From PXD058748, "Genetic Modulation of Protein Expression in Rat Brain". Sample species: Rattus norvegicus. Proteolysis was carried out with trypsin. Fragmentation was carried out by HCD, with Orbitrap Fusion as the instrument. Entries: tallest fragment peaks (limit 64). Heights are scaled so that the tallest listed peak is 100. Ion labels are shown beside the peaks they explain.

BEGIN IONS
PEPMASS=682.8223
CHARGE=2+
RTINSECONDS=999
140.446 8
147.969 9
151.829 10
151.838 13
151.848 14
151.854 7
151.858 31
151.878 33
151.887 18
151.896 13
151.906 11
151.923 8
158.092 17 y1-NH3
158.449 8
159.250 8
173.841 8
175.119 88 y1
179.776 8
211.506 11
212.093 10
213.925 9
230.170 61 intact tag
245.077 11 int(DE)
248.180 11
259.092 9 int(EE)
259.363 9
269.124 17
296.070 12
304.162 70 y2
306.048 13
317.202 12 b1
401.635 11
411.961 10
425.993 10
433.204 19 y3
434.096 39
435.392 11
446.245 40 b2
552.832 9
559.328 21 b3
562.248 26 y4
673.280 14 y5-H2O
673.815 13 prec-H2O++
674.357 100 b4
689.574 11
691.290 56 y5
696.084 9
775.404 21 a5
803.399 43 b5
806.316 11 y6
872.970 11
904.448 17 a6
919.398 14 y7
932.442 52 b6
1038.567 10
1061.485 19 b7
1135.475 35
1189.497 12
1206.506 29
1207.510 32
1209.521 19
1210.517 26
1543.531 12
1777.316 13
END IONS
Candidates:
  (tmt)-SELDEEEER [high, 99%]
PTMs: a TMT 6/10/11-plex tag on the N-terminus; Elemental formula: C52[13C]4H90N13[15N]O25; Bonds covered: 8 of 8; Source protein: Jun dimerization protein 2 (Jdp2, Q78E65); Protein positions: 66-74; Precursor neutral mass: 1363.630 Da; Order not fixed by the main ion series: none